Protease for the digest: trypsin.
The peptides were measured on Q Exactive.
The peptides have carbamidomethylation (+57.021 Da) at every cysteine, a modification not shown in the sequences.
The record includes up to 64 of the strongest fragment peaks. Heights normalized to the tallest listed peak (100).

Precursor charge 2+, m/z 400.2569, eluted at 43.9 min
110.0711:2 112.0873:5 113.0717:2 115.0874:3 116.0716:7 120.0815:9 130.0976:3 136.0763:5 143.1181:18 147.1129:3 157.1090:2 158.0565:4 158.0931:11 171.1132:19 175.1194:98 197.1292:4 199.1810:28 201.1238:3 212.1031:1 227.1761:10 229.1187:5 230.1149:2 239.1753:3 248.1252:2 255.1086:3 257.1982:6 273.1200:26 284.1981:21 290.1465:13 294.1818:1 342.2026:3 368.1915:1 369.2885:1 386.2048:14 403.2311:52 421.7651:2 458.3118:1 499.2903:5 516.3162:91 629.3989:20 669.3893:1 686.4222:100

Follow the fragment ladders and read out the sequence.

The precursor at m/z 400.2569, charge 2+, has a neutral mass of 798.499 Da.

From a start of water plus a proton (19.018), the y ions read from the C-terminal end:
y1 175.1194: +156.1016 = R
y2 290.1465: +115.0271 = D
y3 403.2311: +113.0846 = L/I
y4 516.3162: +113.0851 = L/I
y5 629.3989: +113.0827 = L/I
y6 686.4222: +57.0233 = G
Delta (MH+ - last y): 113.08 = L/I

Beginning at a proton (1.007), read the b ions from the N-terminus:
b2 171.1132: +170.1059 = a gap that may be A + V, or G + L/I (this step gives no order)
b3 284.1981: +113.0849 = L/I

Matched peptide: LGIIIDR. Calculated mass: 798.496 Da. Note that the steps do not separate L from I.

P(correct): 98%
Fragment matches:
175.12 → y1
290.15 → y2
403.23 → y3
516.32 → y4
629.40 → y5
686.42 → y6
171.11 → b2
284.20 → b3
157.11 → y1-H2O
158.09 → y1-NH3
273.12 → y2-NH3
386.20 → y3-NH3
499.29 → y4-NH3
669.39 → y6-NH3
143.12 → a2
199.18 → internal II-CO
201.12 → internal ID-CO
227.18 → internal II
229.12 → internal ID
342.20 → internal IID
112.09 → immonium R-NH3